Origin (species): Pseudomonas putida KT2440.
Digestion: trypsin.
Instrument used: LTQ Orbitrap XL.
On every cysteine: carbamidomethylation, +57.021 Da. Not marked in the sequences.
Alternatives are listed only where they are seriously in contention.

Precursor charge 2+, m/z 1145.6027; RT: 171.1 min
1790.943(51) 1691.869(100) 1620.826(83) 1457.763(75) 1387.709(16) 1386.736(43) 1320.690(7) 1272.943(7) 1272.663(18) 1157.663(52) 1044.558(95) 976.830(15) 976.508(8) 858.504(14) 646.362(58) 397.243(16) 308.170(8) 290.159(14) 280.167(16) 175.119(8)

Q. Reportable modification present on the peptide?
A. None to report.

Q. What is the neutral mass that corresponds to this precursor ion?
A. (m/z − 1.00728) × 2 = 2289.191 Da.

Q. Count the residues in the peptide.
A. It has 22 residues.

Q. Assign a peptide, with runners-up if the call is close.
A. TTPSIVAYANDGEILVGQSAKR
Assignment confidence: 90%
Alternatives: none in contention

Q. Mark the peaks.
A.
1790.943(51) [y(17)] 1691.869(100) [y(16)] 1620.826(83) [y(15)] 1457.763(75) [y(14)] 1387.709(16) [n/a] 1386.736(43) [y(13)] 1320.690(7) [n/a] 1272.943(7) [n/a] 1272.663(18) [n/a] 1157.663(52) [y(11)] 1044.558(95) [y(20)++] 976.830(15) [n/a] 976.508(8) [n/a] 858.504(14) [n/a] 646.362(58) [y(6)] 397.243(16) [internal-PSIV] 308.170(8) [n/a] 290.159(14) [n/a] 280.167(16) [n/a] 175.119(8) [y(1)]

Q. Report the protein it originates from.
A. Chaperone protein DnaK (dnaK, Q88DU2), residues 35 to 56.

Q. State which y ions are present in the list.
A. y1, y6, y11, y13, y14, y15, y16, y17 and y20.

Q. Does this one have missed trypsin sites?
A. No cut occurred after K21, so the count is 1.